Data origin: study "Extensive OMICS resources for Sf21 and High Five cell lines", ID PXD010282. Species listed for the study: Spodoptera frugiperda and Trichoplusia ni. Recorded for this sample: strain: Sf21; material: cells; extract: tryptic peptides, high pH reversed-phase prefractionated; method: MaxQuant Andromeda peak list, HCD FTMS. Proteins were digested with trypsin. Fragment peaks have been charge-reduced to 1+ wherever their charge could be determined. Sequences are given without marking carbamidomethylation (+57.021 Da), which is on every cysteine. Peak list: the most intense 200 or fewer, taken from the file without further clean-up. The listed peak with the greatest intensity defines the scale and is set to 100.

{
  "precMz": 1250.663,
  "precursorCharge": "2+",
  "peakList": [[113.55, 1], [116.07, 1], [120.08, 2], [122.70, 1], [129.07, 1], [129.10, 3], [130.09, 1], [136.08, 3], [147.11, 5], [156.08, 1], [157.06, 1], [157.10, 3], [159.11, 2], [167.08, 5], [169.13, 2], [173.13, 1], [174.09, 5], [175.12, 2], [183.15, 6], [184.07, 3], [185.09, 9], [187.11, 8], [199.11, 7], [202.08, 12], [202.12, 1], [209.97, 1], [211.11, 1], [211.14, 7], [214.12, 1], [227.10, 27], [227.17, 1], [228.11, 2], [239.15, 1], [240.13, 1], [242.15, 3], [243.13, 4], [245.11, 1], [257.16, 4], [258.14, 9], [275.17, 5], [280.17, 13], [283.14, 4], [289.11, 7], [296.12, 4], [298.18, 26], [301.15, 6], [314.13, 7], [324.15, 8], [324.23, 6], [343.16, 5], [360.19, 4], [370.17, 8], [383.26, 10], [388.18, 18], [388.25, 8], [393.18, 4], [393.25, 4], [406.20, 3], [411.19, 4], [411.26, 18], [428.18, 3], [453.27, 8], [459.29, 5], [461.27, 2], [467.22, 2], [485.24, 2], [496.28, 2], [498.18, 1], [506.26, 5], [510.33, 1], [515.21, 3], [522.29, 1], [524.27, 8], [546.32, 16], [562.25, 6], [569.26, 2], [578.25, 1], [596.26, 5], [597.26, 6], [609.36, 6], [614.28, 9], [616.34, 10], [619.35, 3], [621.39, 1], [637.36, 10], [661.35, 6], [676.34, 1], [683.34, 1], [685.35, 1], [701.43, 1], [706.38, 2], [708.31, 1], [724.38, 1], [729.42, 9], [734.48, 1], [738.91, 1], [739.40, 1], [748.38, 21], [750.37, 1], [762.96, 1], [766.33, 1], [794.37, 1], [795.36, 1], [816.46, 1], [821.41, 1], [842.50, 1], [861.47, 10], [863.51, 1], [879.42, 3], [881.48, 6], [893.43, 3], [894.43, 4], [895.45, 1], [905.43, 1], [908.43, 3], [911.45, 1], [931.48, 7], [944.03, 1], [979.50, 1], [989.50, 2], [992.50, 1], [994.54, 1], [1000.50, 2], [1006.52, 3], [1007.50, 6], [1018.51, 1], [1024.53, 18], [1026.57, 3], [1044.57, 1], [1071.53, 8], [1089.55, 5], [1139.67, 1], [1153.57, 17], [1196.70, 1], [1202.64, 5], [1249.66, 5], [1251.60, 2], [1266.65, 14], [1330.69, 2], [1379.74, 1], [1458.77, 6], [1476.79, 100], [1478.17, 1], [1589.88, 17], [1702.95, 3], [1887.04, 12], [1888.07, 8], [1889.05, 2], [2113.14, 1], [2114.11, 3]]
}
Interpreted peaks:
- y1, 147.11
- y2, 275.17
- y3, 388.25
- y4, 459.29
- y5, 546.32
- y6, 661.35
- y7, 748.38
- y8, 861.47
- y10, 1153.57
- y11, 1266.65
- y12, 1379.74
- y13(2+), 738.91
- y14, 1589.88
- y15, 1702.95
- y17, 1887.04
- y17(2+), 944.03
- y19, 2113.14
- b2, 187.11
- b3, 301.15
- b4, 388.18
- b5, 485.24
- b6, 614.28
- b9, 911.45
- b10, 1024.53
- b14, 1476.79
- y1-H2O, 129.10
- y1-NH3, 130.09
- y2-H2O, 257.16
- y2-NH3, 258.14
- b3-H2O, 283.14
- b4-H2O, 370.17
- b5-H2O, 467.22
- b6-H2O, 596.26
- b6-NH3, 597.26
- b9-H2O, 893.43
- b10-H2O, 1006.52
- b10-NH3, 1007.50
- b14-H2O, 1458.77
- a2, 159.11
- a4, 360.19
- internal SP-CO, 157.10
- internal SP-H2O, 167.08
- internal SN-CO, 174.09
- internal LP-CO, 183.15
- internal SN-H2O, 184.07
- internal SP, 185.09
- internal PE-CO, 199.11
- internal SN, 202.08
- internal LP, 211.14
- internal PE, 227.10
- internal LL, 227.17
- internal LQ, 242.15
- internal IE, 243.13
- internal PSL-H2O, 280.17
- internal SNS, 289.11
- internal SPE-H2O, 296.12
- internal PSL, 298.18
- internal SPE, 314.13
- internal PEP, 324.15
- internal LLP, 324.23
- internal IEY, 406.20
- internal SPEP, 411.19
- internal PSLL, 411.26
- internal NSPE, 428.18
- internal PIIE, 453.27
- internal PEPSL, 524.27
- internal PIIEY, 616.34
- internal PSLLPI, 621.39
- internal PEPSLL, 637.36
- internal PIIEYL, 729.42
- immonium Y, 136.08
- internal PE 13C, 228.11
- b9-H2O 13C, 894.43
Proposed peptides:
1. VSNSPEPSLLPIIEYLSDSALQK - firm
Mods: none
Molecular formula: C112H182N26O38
Theoretical neutral mass: 2499.3108 Da
Cleavages seen: 20 of 22
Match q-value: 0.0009
Precursor neutral mass: 2499.311 Da
Order not fixed by the main ion series: V1-S2, P7-S8